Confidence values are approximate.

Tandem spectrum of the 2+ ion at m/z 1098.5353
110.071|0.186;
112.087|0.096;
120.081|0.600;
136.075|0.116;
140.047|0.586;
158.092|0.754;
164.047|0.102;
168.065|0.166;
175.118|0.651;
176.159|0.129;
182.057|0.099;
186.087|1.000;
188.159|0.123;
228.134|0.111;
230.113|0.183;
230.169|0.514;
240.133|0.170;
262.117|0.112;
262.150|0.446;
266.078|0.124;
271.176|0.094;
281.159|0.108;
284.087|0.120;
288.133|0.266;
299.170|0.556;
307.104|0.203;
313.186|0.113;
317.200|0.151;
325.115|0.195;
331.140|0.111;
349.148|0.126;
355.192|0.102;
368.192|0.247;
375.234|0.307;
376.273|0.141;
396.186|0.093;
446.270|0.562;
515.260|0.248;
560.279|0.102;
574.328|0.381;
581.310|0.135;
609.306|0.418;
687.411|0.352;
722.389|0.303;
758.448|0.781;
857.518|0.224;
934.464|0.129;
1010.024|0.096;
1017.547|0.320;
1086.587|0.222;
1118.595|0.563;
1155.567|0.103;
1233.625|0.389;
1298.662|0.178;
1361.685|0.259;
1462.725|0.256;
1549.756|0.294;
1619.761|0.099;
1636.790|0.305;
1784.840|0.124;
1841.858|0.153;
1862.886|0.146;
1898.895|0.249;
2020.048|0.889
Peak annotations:
186.087,b2
758.448,y7
158.092,a2
175.118,y1
120.081,Imm-F
1118.595,y10
446.270,y4
299.170,b3
262.150,y2
1233.625,y11
574.328,y5
687.411,y6
1017.547,y9
375.234,y3
1636.790,y15
1549.756,y14
1361.685,y12
1462.725,y13
857.518,y8
230.113,int(TQ)
349.148,int(GGFS)
313.186,int(ALQ)
262.117,int(GGF)
228.134,int(LGG)
331.140,int(C(+57.02)VA)
281.159,b3-18
560.279,b6
1619.761,y15-17
112.087,Imm-R-17
271.176,a3
396.186,b5-17
Suggested sequence: NALGGFSSTQDTC(+57.02)VALQALSR, 99%
Chemical formula: C91H150N28O33S | Theoretical neutral mass: 2195.0641 Da | Precursor mass error: -3.7 ppm | Intensity explained: 59% | Bonds covered: 17 of 20 | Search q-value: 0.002 | Source protein: Alpha-macroglobulin receptor-binding domain-containing protein (NEMVEDRAFT_v1g11150, A7SSB9) | Position in protein: 336-356 | Taxon: Nematostella vectensis | Precursor neutral mass: 2195.056 Da | Order not fixed by the main ion series: N1-A2, G4-F6

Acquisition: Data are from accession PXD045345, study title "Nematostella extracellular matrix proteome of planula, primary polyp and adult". The sample under study is from Nematostella vectensis. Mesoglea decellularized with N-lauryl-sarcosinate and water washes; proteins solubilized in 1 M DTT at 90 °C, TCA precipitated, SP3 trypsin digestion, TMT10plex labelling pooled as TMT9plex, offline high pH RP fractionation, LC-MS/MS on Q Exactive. Experimental condition: material: decellularized mesoglea (extracellular matrix). The protease used was trypsin. What were the spectra measured on? Q Exactive.